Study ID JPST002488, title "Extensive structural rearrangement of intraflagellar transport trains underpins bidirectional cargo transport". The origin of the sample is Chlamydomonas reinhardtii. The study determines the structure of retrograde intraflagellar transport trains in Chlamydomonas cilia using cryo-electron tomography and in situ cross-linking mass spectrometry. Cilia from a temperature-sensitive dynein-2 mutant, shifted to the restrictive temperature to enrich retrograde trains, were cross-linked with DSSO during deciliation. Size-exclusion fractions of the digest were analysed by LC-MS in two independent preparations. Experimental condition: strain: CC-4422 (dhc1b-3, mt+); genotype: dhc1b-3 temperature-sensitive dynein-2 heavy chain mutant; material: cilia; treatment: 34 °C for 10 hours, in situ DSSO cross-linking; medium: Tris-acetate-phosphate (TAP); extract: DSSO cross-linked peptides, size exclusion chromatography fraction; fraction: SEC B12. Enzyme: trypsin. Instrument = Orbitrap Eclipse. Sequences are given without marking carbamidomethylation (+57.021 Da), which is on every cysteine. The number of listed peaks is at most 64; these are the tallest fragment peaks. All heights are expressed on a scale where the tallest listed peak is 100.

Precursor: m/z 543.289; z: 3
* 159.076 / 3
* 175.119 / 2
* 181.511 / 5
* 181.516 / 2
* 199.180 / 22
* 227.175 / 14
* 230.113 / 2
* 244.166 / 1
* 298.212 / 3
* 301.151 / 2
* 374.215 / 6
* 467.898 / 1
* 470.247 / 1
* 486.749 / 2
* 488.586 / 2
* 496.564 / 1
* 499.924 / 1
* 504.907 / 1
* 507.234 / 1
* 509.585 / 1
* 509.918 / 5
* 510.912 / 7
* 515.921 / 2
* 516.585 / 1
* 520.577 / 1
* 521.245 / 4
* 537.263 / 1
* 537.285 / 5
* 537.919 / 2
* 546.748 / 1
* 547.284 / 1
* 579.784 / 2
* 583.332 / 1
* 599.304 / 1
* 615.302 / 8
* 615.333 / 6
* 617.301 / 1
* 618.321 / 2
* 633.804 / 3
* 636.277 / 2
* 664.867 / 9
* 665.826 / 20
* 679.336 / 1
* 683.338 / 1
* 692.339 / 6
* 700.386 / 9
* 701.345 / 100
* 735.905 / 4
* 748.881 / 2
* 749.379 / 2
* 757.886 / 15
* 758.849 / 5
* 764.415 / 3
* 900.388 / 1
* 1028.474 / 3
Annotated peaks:
mz,ion
175.119,y1
374.215,y3
617.301,y5
579.784,y9 2+
615.302,y10 2+
665.826,y11 2+
701.345,y12 2+
467.898,y12 3+
757.886,y13 2+
227.175,b2
298.212,b3
692.339,y12-H2O 2+
748.881,y13-H2O 2+
749.379,y13-NH3 2+
199.180,a2
537.285,parent-H2O 3+
ID: LLATAQRQEQDAQR - 0.99
Explained intensity: 67%; Backbone bonds with an ion: 8 of 13; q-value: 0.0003; Protein: Uncharacterized protein (CHLRE_05g244500v5, A0A2K3DS90); Taxon: Chlamydomonas reinhardtii; Neutral mass: 1626.845 Da; Residues the ladder does not order: Q6-E9, Q10-D11, A12-Q13
Another precursor seems to contribute: TGAAVSRPATVATGGNAK, charge 3, m/z 543.63; its peaks: b2 159.076, b3 230.113, b4 301.151, y6 547.284, y7 618.321